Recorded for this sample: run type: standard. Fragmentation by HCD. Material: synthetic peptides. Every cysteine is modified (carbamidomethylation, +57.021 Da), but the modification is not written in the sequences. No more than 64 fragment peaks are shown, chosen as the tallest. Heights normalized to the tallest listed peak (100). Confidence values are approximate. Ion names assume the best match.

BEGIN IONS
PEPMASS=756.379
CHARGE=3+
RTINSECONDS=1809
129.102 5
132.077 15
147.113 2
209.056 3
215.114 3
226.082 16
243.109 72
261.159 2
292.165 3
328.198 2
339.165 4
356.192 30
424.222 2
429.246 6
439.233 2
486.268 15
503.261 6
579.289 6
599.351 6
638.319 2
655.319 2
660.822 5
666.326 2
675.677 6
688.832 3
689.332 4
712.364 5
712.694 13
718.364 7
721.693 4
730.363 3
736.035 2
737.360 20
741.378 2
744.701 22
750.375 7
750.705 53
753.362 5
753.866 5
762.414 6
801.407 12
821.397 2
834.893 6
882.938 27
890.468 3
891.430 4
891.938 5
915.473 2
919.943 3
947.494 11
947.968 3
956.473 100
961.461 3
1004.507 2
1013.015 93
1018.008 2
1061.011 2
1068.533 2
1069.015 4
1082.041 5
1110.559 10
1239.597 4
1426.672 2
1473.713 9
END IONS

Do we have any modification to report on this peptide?
None to report.

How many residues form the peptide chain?
19 residues long.

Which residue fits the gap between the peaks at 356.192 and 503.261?
A difference of 147.069 is observed; it matches phenylalanine (F), residue mass 147.068.

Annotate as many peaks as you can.
y1 = 147.113 | y4 = 429.246 | y5 = 486.268 | y6 = 599.351 | y7 = 762.414 | y8 = 890.468 | y9 = 947.494 | y10 = 1110.559 | y11 = 1239.597 | y12++ = 688.832 | y13 = 1473.713 | y13++ = 737.360 | y14++ = 801.407 | y15++ = 882.938 | y16++ = 956.473 | y17++ = 1013.015 | y17+++ = 675.677 | y18+++ = 718.364 | b2 = 243.109 | b3 = 356.192 | b4 = 503.261 | b5 = 666.326 | b9++ = 579.289 | b10++ = 660.822 | b11++ = 689.332 | b12++ = 753.362 | b13++ = 834.893 | b14++ = 891.430 | b15++ = 919.943 | b18++ = 1061.011 | y1-H2O = 129.102 | y17-NH3++ = 1004.507 | y18-NH3++ = 1068.533 | b2-NH3 = 226.082 | b3-NH3 = 339.165 | a2 = 215.114 | a3 = 328.198 | prec-H2O+++ = 750.375 | prec-NH3+++ = 750.705 | IF internal = 261.159 | YK internal = 292.165 | IFY internal = 424.222 | FYK internal = 439.233 | b12++ iso1 = 753.866 | b14++ iso1 = 891.938

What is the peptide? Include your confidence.
NQIFYKPHEYGQYIGPGQK
P(correct): 99%
Runners-up: none